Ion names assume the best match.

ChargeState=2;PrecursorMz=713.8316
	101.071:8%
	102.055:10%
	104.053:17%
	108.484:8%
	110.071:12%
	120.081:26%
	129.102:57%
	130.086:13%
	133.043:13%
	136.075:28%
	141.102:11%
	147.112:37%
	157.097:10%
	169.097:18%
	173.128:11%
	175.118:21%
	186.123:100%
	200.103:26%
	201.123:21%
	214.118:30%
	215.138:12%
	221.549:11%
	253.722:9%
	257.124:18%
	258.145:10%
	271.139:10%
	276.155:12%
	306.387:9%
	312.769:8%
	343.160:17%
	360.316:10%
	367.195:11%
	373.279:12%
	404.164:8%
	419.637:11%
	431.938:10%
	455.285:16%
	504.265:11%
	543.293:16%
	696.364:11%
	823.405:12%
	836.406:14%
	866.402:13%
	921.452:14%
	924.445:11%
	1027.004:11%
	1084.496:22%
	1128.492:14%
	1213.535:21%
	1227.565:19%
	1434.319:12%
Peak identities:
y1 147.11
y2 276.16
y4 504.27
y7 836.41
y9 1084.50
y10 1213.54
b2 214.12
b3 343.16
y1-18 129.10
y1-17 130.09
y2-18 258.15
a2 186.12
E immonium 102.06
M immonium 104.05
F immonium 120.08
Shortlist:
* NVETM[Oxidation]NFADIEK (prob. 99%)
Calculated mass: 1425.6446 Da
Precursor error: +2.8 ppm
Backbone bonds with an ion: 6 of 11
From protein: Dihydrolipoyllysine-residue succinyltransferase component of 2-oxoglutarate dehydrogenase complex, mitochondrial (LOC116303830, A0A6P8ISU4)
Measured neutral mass: 1425.649 Da
Residues whose order the peaks leave open: N1-V2, T4-M5, N6-A8, D9-I10

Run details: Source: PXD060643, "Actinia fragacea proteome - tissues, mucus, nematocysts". The biological source of the sample is Actinia fragacea. Sample conditions: material: nematocysts; extract: SDT buffer protein extract, trypsin digest. The peptides result from digestion with trypsin. Acquisition was done on Q Exactive HF.